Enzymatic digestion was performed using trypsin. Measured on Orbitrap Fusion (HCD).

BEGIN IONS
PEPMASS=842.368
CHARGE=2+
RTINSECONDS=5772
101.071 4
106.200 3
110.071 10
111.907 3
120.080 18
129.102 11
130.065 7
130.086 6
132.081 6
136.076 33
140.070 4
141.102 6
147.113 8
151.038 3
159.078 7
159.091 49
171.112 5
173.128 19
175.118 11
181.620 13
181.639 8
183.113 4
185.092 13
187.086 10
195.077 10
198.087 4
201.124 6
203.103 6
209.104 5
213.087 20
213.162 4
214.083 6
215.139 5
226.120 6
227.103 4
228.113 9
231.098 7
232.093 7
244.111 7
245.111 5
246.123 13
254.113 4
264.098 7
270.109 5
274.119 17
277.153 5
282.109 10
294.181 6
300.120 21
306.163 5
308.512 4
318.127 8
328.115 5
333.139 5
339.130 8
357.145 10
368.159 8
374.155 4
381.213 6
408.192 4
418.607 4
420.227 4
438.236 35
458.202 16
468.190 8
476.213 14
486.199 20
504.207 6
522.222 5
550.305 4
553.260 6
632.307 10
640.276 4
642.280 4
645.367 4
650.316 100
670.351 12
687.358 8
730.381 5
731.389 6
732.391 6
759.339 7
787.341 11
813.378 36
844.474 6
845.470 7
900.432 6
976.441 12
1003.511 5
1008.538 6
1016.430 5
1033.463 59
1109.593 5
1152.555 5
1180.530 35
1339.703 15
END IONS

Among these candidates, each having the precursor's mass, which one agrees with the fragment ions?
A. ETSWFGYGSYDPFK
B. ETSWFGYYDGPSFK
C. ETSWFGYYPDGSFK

C. Matched b and y ions by option: 9 for A, 11 for B and 13 for C.

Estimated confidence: 99%
Identified fragments:
147.113: y1
294.181: y2
381.213: y3
438.236: y4
553.260: y5
650.316: y6
813.378: y7
976.441: y8
1033.463: y9
1180.530: y10
231.098: b2
318.127: b3
504.207: b4
129.102: y1-H2O
130.086: y1-NH3
277.153: y2-NH3
420.227: y4-H2O
632.307: y6-H2O
213.087: b2-H2O
300.120: b3-H2O
486.199: b4-H2O
203.103: a2
476.213: a4
246.123: int SW-CO
270.109: int PDG
274.119: int SW
368.159: int FGY
120.080: imm(F)
136.076: imm(Y)
159.091: imm(W)